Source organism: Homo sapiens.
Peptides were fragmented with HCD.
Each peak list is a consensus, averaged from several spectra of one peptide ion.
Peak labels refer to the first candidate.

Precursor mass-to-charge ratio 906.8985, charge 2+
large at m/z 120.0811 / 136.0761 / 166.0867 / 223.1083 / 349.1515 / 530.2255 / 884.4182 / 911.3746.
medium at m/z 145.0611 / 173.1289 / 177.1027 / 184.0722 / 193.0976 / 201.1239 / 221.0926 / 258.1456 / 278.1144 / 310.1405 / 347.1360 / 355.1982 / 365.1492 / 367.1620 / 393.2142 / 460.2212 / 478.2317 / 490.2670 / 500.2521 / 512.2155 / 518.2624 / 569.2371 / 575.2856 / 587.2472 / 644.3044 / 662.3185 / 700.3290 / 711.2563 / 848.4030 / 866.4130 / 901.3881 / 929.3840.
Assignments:
166.0867,y1
223.1083,y2
310.1405,y3
367.1620,y4
530.2255,y5
587.2472,y6
700.3290,y7
884.4182,y9
201.1239,b2
258.1456,b3
478.2317,b5
929.3840,b9
349.1515,y4-H2O
512.2155,y5-H2O
569.2371,y6-H2O
866.4130,y9-H2O
460.2212,b5-H2O
911.3746,b9-H2O
173.1289,a2
901.3881,a9
145.0611,internal-GS
193.0976,internal-GY-CO
221.0926,internal-GY
278.1144,internal-GYG
355.1982,internal-PSLG
365.1492,internal-GYGS
518.2624,internal-PSLGY
575.2856,internal-PSLGYG
120.0811,immonium F
136.0761,immonium Y
Leading candidate: SLGYGSC[Carbamidomethyl]GFPSLGYGSGF
ID confidence: confident, 99%
Backbone bonds with an ion: 11 of 17
Protein: Keratin-associated protein 13-2 (KRTAP13-2, Q52LG2)
Residues: 129-146
Protein's organism: Homo sapiens
Residues the ladder does not order: S1-L2, Y4-G5, S6-F9, P10-S11